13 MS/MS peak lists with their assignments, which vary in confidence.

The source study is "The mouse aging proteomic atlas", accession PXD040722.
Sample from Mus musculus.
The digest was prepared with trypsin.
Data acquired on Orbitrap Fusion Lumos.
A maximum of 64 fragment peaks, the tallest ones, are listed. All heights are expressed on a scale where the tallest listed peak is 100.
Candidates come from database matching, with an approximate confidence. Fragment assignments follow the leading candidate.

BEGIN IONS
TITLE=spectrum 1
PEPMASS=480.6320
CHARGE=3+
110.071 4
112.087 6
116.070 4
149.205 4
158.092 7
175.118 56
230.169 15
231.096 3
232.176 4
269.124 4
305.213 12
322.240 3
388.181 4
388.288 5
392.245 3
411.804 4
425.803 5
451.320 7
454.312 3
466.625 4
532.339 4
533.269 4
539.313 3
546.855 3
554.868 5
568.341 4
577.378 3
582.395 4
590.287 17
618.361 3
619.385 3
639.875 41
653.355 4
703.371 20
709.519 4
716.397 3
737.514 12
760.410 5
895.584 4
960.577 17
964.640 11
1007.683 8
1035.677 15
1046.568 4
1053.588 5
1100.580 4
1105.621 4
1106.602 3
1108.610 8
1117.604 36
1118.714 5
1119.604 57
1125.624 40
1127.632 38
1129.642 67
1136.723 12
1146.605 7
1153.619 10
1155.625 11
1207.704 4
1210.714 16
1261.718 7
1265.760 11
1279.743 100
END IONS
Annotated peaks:
175.118,y1
703.371,y7
590.287,y6
1035.677,b5
305.213,whole tag
1136.723,b6
737.514,b1
964.640,b4
1265.760,b7
1007.683,a5
158.092,y1-NH3
112.087,immonium R-NH3
425.803,b2^2+
1118.714,b6-H2O
533.269,y5
388.181,y3-NH3
709.519,a1
454.312,b3^2+
Peptide: (tmtpro)-K(tmtpro)IGGATER 99%
Theoretical neutral mass: 1438.8753 Da; Share of listed intensity explained: 26%; Backbone bonds with an ion: 7 of 7; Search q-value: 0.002; Organism: Mus musculus; Precursor neutral mass: 1438.874 Da; Peptide ends: one end was not made by the enzyme; Order not shown by the fragments: none

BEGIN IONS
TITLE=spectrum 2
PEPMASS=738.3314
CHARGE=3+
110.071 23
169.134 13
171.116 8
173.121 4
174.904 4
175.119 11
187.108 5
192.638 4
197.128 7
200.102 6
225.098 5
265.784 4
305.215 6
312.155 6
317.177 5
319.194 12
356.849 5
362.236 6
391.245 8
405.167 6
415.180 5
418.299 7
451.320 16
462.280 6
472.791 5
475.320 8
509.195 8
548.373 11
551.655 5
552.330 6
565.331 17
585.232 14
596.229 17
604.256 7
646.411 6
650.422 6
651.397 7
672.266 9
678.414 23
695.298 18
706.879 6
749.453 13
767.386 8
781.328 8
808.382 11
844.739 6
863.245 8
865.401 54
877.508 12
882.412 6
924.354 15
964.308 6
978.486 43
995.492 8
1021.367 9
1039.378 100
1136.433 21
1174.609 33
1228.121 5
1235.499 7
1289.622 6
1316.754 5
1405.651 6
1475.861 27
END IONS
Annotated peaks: no ion series assigned
Peptide: no reliable match
Precursor neutral mass: 2211.972 Da

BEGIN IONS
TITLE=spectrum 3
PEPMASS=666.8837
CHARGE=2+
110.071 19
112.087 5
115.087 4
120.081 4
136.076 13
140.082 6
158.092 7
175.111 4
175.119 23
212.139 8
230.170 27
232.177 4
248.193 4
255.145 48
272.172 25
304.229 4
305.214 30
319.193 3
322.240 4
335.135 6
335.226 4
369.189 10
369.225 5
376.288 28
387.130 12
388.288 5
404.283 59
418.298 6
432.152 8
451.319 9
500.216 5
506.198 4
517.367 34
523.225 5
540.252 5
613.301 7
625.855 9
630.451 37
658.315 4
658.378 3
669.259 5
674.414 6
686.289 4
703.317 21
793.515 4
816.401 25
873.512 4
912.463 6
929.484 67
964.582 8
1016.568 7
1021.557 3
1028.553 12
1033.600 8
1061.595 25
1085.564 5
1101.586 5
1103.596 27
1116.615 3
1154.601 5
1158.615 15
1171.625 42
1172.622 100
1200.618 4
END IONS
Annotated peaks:
929.484,y8
404.283,b1
255.145,y2-NH3
630.451,b3
517.367,b2
305.214,whole tag
376.288,a1
816.401,y7
272.172,y2
1061.595,b7
175.119,y1
703.317,y6
136.076,immonium Y
369.189,y3
432.152,internal YNGN(-nh3)
1033.600,a7
964.582,b6
158.092,y1-NH3
335.135,internal YNG
912.463,y8-NH3
112.087,immonium R-NH3
523.225,y5-NH3
540.252,y5
686.289,y6-NH3
793.515,b4
Peptide: (tmtpro)-VLIYNGN(-nh3)PR 80% or (tmtpro)-VLIYN(-nh3)GNPR 10%
Too few site-determining ions to place the modification firmly.
Organism: Mus musculus; Precursor neutral mass: 1331.753 Da

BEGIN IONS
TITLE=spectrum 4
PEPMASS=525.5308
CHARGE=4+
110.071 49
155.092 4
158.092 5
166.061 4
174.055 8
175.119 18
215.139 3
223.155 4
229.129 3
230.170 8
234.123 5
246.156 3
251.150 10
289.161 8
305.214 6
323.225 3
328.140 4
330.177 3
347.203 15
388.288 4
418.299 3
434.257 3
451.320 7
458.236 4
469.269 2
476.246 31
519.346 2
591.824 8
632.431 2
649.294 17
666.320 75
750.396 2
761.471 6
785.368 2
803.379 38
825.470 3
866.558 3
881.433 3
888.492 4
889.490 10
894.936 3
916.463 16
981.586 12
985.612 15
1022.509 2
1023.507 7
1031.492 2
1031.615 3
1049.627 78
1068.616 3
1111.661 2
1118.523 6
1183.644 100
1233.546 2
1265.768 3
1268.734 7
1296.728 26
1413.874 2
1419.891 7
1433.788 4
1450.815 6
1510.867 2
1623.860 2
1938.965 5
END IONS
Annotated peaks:
1183.644,b5
666.320,y5
110.071,immonium H
803.379,y6
476.246,y4
1296.728,b6
175.119,y1
649.294,y5-NH3
916.463,y7
347.203,y3
981.586,b3
251.150,internal LH
1268.734,a6
1118.523,y9
305.214,whole tag
158.092,y1-NH3
458.236,y4-H2O
328.140,internal HW(kyn)
223.155,internal LH-CO
1433.788,b7
866.558,b2
434.257,b1
1068.616,b4
330.177,y3-NH3
246.156,y2
229.129,y2-NH3
750.396,internal K(tmtpro)DSD
1623.860,b8
1031.492,y8
1233.546,y10
785.368,y6-H2O
Peptide: (tmtpro)-EK(tmtpro)DSDLHW(kyn)ETAR 90%
Theoretical neutral mass: 2098.0940 Da; Share of listed intensity explained: 67%; Backbone bonds with an ion: 11 of 11; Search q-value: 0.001; Organism: Mus musculus; Precursor neutral mass: 2098.094 Da; Order not shown by the fragments: none

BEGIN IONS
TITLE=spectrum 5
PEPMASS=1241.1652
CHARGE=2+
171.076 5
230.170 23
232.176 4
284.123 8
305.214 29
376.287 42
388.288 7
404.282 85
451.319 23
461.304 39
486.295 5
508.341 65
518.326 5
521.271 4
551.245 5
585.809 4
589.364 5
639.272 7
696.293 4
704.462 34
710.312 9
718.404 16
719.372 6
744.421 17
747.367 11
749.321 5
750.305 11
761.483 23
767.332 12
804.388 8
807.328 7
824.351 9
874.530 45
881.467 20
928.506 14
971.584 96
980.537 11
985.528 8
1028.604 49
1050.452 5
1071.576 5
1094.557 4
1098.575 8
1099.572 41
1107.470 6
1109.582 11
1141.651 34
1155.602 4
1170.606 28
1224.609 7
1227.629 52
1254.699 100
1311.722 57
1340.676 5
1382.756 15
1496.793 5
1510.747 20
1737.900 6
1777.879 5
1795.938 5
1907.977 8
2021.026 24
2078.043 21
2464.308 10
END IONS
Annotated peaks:
1254.699,y10
971.584,y7
404.282,b1
508.341,y2
1311.722,y11
1227.629,b11
1028.604,y8
874.530,y6
376.287,a1
1099.572,b9
461.304,b2
704.462,y4
1141.651,y9
305.214,whole tag
1170.606,b10
2021.026,y19
451.319,y1
761.483,y5
2078.043,y20
1510.747,b14
744.421,b5
1382.756,y12
928.506,b7
985.528,b8
1907.977,y18
284.123,internal GP(ox)P(ox)
1737.900,y16
1071.576,a9
171.076,internal GP(ox)
1340.676,b12
551.245,internal P(ox)P(ox)GPP(ox)G
1496.793,y13
1777.879,b17
521.271,internal PP(ox)GPVG
Peptide: (tmtpro)-VGP(ox)P(ox)GPSGNAGP(ox)P(ox)GPP(ox)GPVGK(tmtpro) 75%
Precursor neutral mass: 2480.316 Da

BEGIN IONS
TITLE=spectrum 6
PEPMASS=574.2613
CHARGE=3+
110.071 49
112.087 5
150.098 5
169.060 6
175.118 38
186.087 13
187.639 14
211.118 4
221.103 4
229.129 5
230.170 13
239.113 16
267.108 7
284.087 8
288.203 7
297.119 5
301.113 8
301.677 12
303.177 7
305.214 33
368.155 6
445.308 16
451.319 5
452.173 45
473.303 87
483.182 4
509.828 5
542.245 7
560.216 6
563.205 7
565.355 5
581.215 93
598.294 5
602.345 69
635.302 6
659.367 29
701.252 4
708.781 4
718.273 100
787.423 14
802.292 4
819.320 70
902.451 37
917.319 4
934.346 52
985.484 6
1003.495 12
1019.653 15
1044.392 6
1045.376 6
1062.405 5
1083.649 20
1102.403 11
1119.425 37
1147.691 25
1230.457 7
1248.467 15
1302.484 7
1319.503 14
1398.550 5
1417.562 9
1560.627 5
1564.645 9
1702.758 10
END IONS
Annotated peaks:
718.273,y5
581.215,y4
473.303,b2
819.320,y6
602.345,b3
934.346,y7
110.071,immonium H
452.173,y3
175.118,y1
1119.425,y9
902.451,b6
305.214,whole tag
659.367,b4
445.308,a2
239.113,internal TH
1248.467,y10
1319.503,y11
787.423,b5
186.087,internal GQ
1003.495,b7
1102.403,y9-NH3
301.113,internal GQD
1230.457,y10-H2O
303.177,y2
563.205,y4-H2O
267.108,internal HE
1302.484,y11-NH3
560.216,y9^2+
985.484,b7-H2O
1045.376,y8-NH3
368.155,internal THE
635.302,b9^2+
1044.392,y8-H2O
112.087,immonium R-NH3
1062.405,y8
917.319,y7-NH3
221.103,internal TH-H2O
701.252,y5-NH3
211.118,internal TH-CO
802.292,y6-NH3
483.182,internal DTHE
Peptide: [+304.2071]-PAEGQDTHEC[+45.9877]QR 90%
Organism: Mus musculus; Precursor neutral mass: 1719.762 Da

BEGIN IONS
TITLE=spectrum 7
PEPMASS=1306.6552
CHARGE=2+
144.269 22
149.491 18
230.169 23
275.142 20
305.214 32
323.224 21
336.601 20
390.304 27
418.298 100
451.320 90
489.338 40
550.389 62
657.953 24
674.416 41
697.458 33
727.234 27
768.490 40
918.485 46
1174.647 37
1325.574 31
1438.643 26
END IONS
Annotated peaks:
418.298,b1
451.320,y1
550.389,y2
918.485,b6
674.416,b4
489.338,b2
768.490,y4
1174.647,y7
697.458,y3
305.214,whole tag
1325.574,b10
390.304,a1
Peptide: [+304.2071]-LAGQEDSNGC[+45.9877]INYEAFVK[+304.2071] 90%
Organism: Mus musculus; Precursor neutral mass: 2611.296 Da

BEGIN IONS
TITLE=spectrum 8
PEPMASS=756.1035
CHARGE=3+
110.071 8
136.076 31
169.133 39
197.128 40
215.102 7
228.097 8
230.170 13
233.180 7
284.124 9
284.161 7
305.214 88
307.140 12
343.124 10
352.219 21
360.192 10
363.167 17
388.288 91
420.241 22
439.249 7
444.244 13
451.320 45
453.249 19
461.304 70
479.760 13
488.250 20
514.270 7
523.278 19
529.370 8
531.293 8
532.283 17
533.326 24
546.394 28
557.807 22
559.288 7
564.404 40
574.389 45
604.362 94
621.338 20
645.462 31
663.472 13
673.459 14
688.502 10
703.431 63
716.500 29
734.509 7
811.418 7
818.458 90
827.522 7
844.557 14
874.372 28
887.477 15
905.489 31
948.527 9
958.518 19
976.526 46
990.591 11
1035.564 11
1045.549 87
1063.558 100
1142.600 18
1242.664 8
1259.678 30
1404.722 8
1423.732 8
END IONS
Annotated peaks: no ion series assigned
Peptide: unassigned
Precursor neutral mass: 2265.289 Da

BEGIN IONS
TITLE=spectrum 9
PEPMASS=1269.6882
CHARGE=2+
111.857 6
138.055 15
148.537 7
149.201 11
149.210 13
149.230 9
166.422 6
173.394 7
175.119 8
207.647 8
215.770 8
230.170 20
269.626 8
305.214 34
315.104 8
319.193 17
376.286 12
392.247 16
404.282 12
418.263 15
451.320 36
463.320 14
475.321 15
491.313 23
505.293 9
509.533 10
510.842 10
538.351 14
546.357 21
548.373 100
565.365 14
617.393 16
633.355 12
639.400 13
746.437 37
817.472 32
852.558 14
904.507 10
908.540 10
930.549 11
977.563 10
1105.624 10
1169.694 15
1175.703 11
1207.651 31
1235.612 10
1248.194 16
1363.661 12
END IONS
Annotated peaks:
548.373,y2
746.437,b5
451.320,y1
305.214,whole tag
817.472,b6
546.357,b3
617.393,b4
475.321,b2
1363.661,b11
376.286,a1
404.282,b1
1235.612,b10
904.507,b7
Peptide: (tmtpro)-VAAAEASTDDQPTDLSLPK(tmtpro) at M+1 99%
Theoretical neutral mass: 2536.3518 Da; Share of listed intensity explained: 45%; Backbone bonds with an ion: 11 of 18; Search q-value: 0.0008; Organism: Mus musculus; Precursor neutral mass: 2537.362 Da (M+1 peak); Order not shown by the fragments: T8-D10, P12-L17

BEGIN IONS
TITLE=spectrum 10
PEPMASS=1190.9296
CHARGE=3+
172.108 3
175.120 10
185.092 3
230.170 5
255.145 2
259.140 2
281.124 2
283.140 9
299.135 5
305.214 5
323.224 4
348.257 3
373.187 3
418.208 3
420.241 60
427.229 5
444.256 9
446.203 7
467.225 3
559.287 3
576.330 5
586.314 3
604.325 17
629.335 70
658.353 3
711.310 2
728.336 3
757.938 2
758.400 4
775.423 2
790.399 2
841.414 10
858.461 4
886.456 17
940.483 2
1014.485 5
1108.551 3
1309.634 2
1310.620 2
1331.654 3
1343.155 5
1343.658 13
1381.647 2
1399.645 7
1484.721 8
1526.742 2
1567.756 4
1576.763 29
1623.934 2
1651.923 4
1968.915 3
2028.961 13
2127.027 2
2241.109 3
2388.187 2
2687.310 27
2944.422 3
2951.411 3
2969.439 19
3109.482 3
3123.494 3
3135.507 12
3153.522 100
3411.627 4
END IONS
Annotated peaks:
629.335,y6
420.241,b1
604.325,b3
886.456,b6
1343.658,y23^2+ 13C
175.120,y1
841.414,y8
283.140,internal PGQ
444.256,y4
446.203,internal PSNF
576.330,a3
305.214,whole tag
427.229,y4-NH3
1014.485,y17^2+
299.135,internal PSN
1343.155,y23^2+
1567.756,y28-NH3^2+
858.461,a6
758.400,b5
559.287,internal PSNFI
1331.654,b10
586.314,b3-H2O
658.353,internal PSNFIV
467.225,internal PSPGQ
3109.482,b25-H2O
1108.551,y10-NH3
373.187,internal PFQ
185.092,internal PS
2127.027,y18
1526.742,y13
281.124,internal PSN-H2O
1309.634,y11-H2O
1381.647,y12-NH3
1310.620,y11-NH3
259.140,y2-NH3
Peptide: (tmtpro)-DPSPGQPSNFIVPFQEQAW(ox)QRPDGQPATR 40%
Precursor neutral mass: 3569.767 Da

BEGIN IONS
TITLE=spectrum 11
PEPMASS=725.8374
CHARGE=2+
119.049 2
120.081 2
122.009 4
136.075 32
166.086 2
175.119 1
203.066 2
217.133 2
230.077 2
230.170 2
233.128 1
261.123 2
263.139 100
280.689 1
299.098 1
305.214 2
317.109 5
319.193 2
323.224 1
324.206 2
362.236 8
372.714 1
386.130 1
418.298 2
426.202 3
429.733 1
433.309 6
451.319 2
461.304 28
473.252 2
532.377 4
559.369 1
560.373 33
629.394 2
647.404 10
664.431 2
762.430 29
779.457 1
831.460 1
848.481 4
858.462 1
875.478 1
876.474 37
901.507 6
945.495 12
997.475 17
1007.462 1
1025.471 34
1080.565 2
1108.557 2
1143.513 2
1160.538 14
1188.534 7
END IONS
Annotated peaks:
263.139,y2
876.474,b6
1025.471,b7
560.373,b3
136.075,immonium Y
762.430,b5
461.304,b2
997.475,a7
1160.538,a8
647.404,b4
362.236,b1
1188.534,b8
433.309,a2
317.109,internal SDN
848.481,a6
532.377,a3
426.202,y3
305.214,whole tag
203.066,internal SD
166.086,y1
230.077,internal DN
629.394,b4-H2O
261.123,internal YP
120.081,immonium F
299.098,internal SDN-H2O
858.462,b6-H2O
233.128,internal YP-CO
1007.462,b7-H2O
Peptide: [+304.2071]-GVVSDNC[+45.9877]YPF 90%
Organism: Mus musculus; Precursor neutral mass: 1449.660 Da

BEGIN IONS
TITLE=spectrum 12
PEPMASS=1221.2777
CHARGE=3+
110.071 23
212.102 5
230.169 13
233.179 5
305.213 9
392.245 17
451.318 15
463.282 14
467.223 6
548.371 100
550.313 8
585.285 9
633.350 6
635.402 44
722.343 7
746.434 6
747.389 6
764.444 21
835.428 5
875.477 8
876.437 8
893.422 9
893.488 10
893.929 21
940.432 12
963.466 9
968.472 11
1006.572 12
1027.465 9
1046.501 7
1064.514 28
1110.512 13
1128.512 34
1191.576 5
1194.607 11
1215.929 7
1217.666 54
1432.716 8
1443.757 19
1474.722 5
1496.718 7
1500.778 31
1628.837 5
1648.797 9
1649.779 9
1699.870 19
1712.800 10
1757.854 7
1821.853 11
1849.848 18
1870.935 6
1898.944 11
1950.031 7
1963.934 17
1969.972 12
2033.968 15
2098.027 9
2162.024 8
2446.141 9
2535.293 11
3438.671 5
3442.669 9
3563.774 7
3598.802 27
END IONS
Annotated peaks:
548.371,y2
1217.666,y8
635.402,y3
1128.512,b8
1500.778,y11
1064.514,b8-CH4SO
110.071,immonium H
764.444,y4
1699.870,y13
1443.757,y10
1849.848,b15
392.245,b1
2033.968,b17
451.318,y1
463.282,b2
1110.512,b8-H2O
940.432,b6
1969.972,b17-CH4SO
1006.572,y6
1821.853,a15
1898.944,b16-CH4SO
1712.800,b14
893.488,y5
2098.027,b18-CH4SO
1027.465,b7
1648.797,b14-CH4SO
963.466,b7-CH4SO
585.285,internal PTGITD
305.213,whole tag
876.437,b6-CH4SO
875.477,y5-H2O
1432.716,b12-CH4SO
550.313,b3
2162.024,b18
1496.718,b12
1950.031,y15
633.350,b4-CH4SO
746.434,y4-H2O
467.223,internal ITDH
747.389,b5-CH4SO
1628.837,y12
1474.722,y25-NH3^2+
212.102,internal PN
Peptide: (tmtpro)-SASM(ox)NESTPTGITDHIAQGPEPNLEESPK(tmtpro) 99%
Theoretical neutral mass: 3660.8074 Da; Share of listed intensity explained: 77%; Backbone bonds with an ion: 20 of 28; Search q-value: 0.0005; Organism: Mus musculus; Precursor neutral mass: 3660.811 Da; Peptide ends: one end was not made by the enzyme; Order not shown by the fragments: M4-E6, P9-I12, T13-D14, P20-E21, P22-N23

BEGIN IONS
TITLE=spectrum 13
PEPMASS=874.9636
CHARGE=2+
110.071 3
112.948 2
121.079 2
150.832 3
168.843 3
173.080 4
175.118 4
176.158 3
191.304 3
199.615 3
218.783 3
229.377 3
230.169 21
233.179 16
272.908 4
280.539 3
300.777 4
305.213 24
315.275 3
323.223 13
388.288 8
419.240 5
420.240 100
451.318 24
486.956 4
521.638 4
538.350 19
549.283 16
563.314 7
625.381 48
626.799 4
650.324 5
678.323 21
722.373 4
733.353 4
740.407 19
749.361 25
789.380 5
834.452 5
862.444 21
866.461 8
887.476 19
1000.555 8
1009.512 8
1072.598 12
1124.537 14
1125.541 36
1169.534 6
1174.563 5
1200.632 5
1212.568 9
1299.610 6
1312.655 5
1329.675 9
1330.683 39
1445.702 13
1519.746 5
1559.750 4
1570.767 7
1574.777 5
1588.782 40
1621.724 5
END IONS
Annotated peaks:
420.240,b1
625.381,y3
749.361,b4
451.318,y1
305.213,whole tag
678.323,b3
862.444,b5
538.350,y2
887.476,y5
740.407,y4
549.283,b2
1124.537,b7
1329.675,y9
1000.555,y6
1009.512,b6
1200.632,y8
834.452,a5
1312.655,y9-NH3
650.324,a3
Peptide: (tmtpro)-N(deam)EEAIFDSSK(tmtpro) 99%
Theoretical neutral mass: 1747.9125 Da; Share of listed intensity explained: 53%; Backbone bonds with an ion: 9 of 9; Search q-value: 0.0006; Organism: Mus musculus; Precursor neutral mass: 1747.913 Da; Order not shown by the fragments: none